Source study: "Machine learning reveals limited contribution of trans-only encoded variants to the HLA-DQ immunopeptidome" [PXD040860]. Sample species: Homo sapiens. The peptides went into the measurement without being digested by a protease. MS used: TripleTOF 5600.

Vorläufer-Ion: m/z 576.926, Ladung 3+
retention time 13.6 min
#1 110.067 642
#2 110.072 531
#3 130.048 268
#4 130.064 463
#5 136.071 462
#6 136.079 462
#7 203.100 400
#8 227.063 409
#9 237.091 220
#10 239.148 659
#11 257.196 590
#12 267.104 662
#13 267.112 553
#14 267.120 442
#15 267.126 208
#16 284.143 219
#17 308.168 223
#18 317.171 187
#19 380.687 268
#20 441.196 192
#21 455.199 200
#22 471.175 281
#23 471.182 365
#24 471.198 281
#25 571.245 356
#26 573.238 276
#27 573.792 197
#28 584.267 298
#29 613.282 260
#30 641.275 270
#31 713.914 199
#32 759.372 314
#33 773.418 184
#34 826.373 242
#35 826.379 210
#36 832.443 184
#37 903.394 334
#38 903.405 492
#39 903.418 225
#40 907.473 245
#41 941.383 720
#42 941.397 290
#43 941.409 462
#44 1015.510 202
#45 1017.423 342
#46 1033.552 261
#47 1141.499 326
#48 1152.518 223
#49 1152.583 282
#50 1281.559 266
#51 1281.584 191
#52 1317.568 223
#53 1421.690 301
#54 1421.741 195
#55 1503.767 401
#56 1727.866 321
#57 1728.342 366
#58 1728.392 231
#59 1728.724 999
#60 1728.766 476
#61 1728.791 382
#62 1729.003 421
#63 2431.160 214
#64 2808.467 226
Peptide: VAHM[Oxidation]WFDNQIHEAD
Confidence: 0.99
Intensity explained: 24% | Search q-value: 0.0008
Fragment ions:
imm(H) 110.072
b3 308.168
b4 455.199
y4 471.182
y8++ 471.198
precursor-NH3+++ 571.245
b9++ 573.238
y5 584.267
a5 613.282
b5 641.275
y7 826.373
b7 903.394
y8 941.397
b8 1017.423
precursor 1728.724